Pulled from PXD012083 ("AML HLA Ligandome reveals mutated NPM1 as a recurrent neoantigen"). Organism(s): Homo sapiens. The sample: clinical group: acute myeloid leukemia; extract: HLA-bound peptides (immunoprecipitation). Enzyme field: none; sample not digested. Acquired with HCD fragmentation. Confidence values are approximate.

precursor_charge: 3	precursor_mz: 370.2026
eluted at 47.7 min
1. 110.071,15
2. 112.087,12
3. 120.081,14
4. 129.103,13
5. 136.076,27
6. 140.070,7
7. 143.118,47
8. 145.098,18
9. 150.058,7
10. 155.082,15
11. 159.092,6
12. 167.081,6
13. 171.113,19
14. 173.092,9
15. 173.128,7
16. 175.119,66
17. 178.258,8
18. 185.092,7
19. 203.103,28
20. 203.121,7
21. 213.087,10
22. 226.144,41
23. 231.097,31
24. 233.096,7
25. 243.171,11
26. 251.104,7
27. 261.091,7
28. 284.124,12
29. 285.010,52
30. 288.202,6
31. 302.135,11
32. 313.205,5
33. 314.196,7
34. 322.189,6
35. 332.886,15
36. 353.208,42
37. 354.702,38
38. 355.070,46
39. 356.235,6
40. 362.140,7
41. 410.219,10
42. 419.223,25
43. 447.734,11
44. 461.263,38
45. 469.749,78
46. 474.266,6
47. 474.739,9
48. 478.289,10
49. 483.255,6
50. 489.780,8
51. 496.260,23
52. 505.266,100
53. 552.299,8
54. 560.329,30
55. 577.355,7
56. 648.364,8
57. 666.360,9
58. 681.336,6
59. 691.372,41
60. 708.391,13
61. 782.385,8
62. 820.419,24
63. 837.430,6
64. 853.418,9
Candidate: VATEMVFRR
Confidence: firm
Modifications: none; From protein: Tyrosine-protein kinase Fes/Fps (FES, P07332); Taxon: Homo sapiens; Measured neutral mass: 1107.586 Da
Explained peaks: 112.087: R-NH3 immonium, 120.081: F immonium, 143.118: a2, 145.098: internal AT-CO, 155.082: internal AT-H2O, 171.113: b2, 173.092: internal AT, 175.119: y1, 203.103: internal TE-CO, 213.087: internal TE-H2O, 231.097: internal TE, 233.096: internal EM-CO, 261.091: internal EM, 284.124: internal ATE-H2O, 302.135: internal ATE, 314.196: y2-NH3, 354.702: y5^2+, 362.140: internal TEM, 410.219: y6-H2O^2+, 419.223: y6^2+, 461.263: y3-NH3, 469.749: y7^2+, 478.289: y3, 496.260: y8-H2O^2+, 505.266: y8^2+, 560.329: y4-NH3, 577.355: y4, 691.372: y5-NH3, 708.391: y5, 820.419: y6-NH3, 837.430: y6